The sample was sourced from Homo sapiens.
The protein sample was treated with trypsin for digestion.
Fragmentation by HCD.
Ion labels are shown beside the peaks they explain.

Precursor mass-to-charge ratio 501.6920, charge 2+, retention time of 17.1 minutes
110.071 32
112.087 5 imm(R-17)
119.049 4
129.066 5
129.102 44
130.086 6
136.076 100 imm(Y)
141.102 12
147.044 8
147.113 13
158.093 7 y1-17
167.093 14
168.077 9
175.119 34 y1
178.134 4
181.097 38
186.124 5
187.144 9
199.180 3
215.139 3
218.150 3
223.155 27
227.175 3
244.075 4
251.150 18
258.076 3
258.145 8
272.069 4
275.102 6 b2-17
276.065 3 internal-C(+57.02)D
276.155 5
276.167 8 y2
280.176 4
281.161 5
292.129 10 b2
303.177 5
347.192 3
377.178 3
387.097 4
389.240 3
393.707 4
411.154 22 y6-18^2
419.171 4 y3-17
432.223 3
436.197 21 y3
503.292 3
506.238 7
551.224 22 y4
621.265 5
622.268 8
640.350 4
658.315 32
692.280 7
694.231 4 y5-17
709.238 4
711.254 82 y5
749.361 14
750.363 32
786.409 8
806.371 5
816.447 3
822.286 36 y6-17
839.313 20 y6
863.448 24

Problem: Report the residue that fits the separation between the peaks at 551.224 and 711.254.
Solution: Subtraction gives 160.030, which matches the residue mass of cysteine (C) with carbamidomethylation (160.031).

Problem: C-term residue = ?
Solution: Arginine [R].

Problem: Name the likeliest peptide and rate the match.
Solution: {"YQC(+57.02)DC(+57.02)TR": "confident"}